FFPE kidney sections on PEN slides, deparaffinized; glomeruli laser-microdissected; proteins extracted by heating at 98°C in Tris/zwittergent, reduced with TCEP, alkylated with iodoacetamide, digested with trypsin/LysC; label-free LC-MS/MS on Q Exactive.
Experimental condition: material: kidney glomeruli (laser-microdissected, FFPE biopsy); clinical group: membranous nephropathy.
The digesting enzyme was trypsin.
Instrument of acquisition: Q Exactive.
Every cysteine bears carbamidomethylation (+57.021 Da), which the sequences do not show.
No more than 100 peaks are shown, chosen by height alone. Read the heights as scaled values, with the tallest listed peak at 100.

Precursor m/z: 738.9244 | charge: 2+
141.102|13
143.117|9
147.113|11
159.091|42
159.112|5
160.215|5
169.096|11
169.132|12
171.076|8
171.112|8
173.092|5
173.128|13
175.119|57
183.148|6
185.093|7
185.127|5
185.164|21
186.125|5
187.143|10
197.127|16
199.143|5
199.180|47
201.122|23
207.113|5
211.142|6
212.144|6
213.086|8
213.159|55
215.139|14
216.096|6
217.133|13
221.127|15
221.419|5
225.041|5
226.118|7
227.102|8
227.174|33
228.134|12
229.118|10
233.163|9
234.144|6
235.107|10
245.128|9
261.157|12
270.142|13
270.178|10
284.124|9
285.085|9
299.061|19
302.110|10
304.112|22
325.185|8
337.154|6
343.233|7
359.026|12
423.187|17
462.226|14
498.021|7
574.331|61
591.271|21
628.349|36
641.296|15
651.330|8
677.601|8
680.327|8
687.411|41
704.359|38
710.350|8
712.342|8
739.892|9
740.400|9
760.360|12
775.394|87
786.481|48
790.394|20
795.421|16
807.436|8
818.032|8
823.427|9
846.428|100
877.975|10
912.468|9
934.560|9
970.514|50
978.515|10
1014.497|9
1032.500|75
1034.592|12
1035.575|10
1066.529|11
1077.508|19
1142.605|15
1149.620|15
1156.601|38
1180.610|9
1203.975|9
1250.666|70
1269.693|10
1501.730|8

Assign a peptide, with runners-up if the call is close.
1. LLTDTFVLSQALR - 0.99

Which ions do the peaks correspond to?
y1 at 175.119 | a2 at 199.180 | b2 at 227.174 | y5 at 574.331 | y6 at 687.411 | y7 at 786.481 | y9 at 1034.592 | y10 at 1149.620 | y11 at 1250.666

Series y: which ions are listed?
y1, y5, y6, y7, y9, y10 and y11.

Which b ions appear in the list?
b2.

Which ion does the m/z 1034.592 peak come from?
It is y9 at m/z 1034.592: the last 9 residues (TFVLSQALR), charge 1+.

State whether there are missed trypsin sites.
No site was missed.